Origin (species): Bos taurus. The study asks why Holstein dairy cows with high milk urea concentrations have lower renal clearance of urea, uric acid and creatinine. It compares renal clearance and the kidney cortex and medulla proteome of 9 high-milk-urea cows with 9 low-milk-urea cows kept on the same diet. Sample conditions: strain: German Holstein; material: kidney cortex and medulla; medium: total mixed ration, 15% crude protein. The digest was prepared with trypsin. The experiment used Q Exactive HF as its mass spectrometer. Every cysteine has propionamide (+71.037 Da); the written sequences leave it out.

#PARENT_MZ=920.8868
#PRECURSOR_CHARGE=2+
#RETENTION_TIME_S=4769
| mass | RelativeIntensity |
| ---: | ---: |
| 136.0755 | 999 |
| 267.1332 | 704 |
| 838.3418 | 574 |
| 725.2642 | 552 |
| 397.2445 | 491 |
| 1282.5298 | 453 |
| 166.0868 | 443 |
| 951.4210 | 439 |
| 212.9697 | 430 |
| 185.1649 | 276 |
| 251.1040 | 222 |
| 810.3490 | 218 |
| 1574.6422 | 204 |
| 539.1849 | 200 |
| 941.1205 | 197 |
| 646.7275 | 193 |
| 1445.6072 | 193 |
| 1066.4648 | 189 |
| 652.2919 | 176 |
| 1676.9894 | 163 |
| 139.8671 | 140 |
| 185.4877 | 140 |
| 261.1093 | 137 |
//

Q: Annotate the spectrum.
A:
y1 +F 166.0868
y2 +T 267.1332
b5 539.1849
b6 +W 725.2642
b7 +I 838.3418
b8 +I 951.4210
b9 +D 1066.4648
b11 +TD 1282.5298
b12 +Y 1445.6072
b13 +E 1574.6422
a7 810.3490
imm Y 136.0755

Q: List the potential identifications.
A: {"GNDDHWIIDTDYETF": 0.99}

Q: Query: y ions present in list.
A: y1 and y2.

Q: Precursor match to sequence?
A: The calculated value is m/z 920.8867, and the resulting error is +0.1 ppm.